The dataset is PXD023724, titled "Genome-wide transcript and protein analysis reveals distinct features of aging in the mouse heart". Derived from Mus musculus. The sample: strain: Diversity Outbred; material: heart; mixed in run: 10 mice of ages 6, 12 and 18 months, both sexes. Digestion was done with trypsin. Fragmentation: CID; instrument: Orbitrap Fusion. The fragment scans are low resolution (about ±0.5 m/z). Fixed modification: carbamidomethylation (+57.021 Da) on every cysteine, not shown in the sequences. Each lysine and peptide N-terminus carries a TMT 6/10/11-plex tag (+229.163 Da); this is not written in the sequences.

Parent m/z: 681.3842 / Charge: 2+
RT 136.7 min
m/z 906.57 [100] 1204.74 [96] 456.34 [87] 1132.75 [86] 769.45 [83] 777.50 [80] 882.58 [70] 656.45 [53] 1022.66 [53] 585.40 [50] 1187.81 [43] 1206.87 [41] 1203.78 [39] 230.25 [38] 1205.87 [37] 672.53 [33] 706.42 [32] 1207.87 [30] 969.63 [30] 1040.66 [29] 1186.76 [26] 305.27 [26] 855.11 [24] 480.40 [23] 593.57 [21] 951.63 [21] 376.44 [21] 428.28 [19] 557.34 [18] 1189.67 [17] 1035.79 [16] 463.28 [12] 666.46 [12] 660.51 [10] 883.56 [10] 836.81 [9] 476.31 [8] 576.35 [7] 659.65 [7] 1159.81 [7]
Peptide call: PEEAILSAFR (very strong)
Mods: only the fixed ones; Elemental formula: C59[13C]4H101N14[15N]O18; Monoisotopic mass: 1360.7554 Da; Precursor mass error: -1.1 ppm; Share of listed intensity explained: 65%; Backbone bonds with an ion: 9 of 9; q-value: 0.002; Organism: Mus musculus; Order not shown by the fragments: none
Peak labels:
mz,ion
305.27,y2-NH3
428.28,a2
456.34,b2
463.28,y4-NH3
480.40,y4
557.34,a3
576.35,y5-NH3
585.40,b3
593.57,y5
656.45,b4
672.53,prec-H2O++
706.42,y6
769.45,b5
777.50,y7
882.58,b6
883.56,b6 iso1
906.57,y8
951.63,b7-H2O
969.63,b7
1022.66,b8-H2O
1035.79,y9
1040.66,b8
1159.81,a9
1187.81,b9